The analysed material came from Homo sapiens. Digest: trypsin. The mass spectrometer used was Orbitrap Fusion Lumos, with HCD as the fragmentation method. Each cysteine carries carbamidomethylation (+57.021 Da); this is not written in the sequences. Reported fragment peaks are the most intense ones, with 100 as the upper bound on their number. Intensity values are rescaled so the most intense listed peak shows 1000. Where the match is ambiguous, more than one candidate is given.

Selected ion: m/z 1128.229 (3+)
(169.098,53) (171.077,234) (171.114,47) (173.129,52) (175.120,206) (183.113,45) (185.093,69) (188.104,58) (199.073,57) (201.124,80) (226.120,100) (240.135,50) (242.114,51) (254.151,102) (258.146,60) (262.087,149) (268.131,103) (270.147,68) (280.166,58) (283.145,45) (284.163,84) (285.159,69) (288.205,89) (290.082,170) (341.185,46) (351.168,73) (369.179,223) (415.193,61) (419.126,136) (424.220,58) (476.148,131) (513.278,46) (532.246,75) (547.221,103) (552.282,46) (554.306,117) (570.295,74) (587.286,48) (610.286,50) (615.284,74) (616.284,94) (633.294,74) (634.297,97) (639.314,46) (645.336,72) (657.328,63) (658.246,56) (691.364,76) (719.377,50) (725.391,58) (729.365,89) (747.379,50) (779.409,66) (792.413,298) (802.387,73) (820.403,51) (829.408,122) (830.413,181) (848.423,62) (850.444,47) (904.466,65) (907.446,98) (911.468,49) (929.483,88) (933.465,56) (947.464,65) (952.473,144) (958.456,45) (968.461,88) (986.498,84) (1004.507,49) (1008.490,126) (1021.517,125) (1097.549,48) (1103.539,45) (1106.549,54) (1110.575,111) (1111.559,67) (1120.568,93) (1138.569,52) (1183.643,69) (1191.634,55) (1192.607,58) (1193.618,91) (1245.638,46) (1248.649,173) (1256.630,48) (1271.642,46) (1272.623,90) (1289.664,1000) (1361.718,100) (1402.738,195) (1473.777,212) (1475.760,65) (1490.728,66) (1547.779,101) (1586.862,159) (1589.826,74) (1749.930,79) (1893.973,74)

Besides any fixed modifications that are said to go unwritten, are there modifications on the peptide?
Yes, as follows: deamidation on N26.

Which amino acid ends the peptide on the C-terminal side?
That is arginine (R).

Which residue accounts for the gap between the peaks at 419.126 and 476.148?
The spacing comes out at 57.022. That corresponds to glycine (G), residue mass 57.021.

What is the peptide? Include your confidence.
CEEGVTVTTPSLSGAGSYLALPALTN(+0.98)THHELR
Match confidence: 0.99

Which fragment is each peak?
y1+ +R = 175.120, y2+ +L = 288.205, y4+ +HE = 554.306, y5+ +H = 691.364, y6+ +T = 792.413, y7+ +N(+0.98) = 907.446, y8+ +T = 1008.490, y10+ +AL = 1192.607, y11+ +P = 1289.664, y11++ = 645.336, y12+ +L = 1402.738, y13+ +A = 1473.777, y14+ +L = 1586.862, y15+ +Y = 1749.930, y17+ +GS = 1893.973, b2+ +CE = 290.082, b3+ +E = 419.126, b4+ +G = 476.148, y9-H2O++ = 552.282, y11-H2O+ = 1271.642, y11-NH3+ = 1272.623, y24-NH3++ = 1245.638, b6-H2O+ = 658.246, a2+ = 262.087, int(GVT-H2O) = 240.135, int(GVT) = 258.146

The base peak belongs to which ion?
At m/z 1289.664 the ion is y11+, which denotes the last 11 residues (PALTNTHHELR), charge 1+.

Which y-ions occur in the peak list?
y1, y2, y4, y5, y6, y7, y8, y10, y11, y12, y13, y14, y15 and y17.

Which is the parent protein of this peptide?
Basement membrane-specific heparan sulfate proteoglycan core protein (HSPG2, P98160), residues 3921 to 3952.